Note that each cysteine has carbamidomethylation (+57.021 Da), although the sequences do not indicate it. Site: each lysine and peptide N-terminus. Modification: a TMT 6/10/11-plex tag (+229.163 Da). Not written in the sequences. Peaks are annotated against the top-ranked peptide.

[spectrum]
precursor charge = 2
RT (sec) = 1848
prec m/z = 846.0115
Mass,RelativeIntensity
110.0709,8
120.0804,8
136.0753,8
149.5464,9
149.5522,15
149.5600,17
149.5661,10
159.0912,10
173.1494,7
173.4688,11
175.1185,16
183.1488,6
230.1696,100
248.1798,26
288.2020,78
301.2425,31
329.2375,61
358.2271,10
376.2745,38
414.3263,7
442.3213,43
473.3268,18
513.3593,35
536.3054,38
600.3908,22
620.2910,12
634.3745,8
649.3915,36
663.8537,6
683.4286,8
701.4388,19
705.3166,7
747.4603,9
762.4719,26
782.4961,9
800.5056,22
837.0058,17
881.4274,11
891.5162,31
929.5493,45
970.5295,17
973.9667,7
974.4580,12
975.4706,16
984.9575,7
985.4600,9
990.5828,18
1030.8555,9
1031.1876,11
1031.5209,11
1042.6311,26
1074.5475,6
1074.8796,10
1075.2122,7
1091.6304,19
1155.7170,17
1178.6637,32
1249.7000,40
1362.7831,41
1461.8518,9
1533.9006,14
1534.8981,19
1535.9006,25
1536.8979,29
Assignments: {"230.1696": "intact tag", "301.2425": "a1", "329.2375": "b1", "376.2745": "y1", "414.3263": "a2", "442.3213": "b2", "513.3593": "b3", "536.3054": "y2", "600.3908": "b4", "649.3915": "y3", "683.4286": "b5-H2O", "701.4388": "b5", "762.4719": "y4", "782.4961": "b6-H2O", "800.5056": "b6", "837.0058": "prec-H2O++", "891.5162": "y5", "929.5493": "b7", "990.5828": "y6", "1042.6311": "b8", "1091.6304": "y7", "1155.7170": "b9", "1178.6637": "y8", "1249.7000": "y9", "1362.7831": "y10"}
Putative peptide: VIASTVEILCK [0.99]
Modified residues: only the fixed ones | Calculated mass: 1690.0105 Da | Precursor error: -1.2 ppm | Intensity explained: 60% | Bond coverage: 10 of 10 | Protein: Ca3427-like PBP 2 domain-containing protein (CTHT_0050400, G0SD13) | Protein positions: 272-282 | Organism: Chaetomium thermophilum | Measured neutral mass: 1690.008 Da | Stretches of unproven order: none

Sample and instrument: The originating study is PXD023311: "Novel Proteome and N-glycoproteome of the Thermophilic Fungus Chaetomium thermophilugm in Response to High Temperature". The sample was obtained from Thermochaetoides thermophila. Sample details: strain: CGMCC 3.17990; material: mycelium; medium: CCM medium; time: 3 days growth; temperature: 30, 50 and 55 °C mixed in one TMT set; fraction: 18. Digestion: trypsin. Acquisition: HCD on Q Exactive Plus.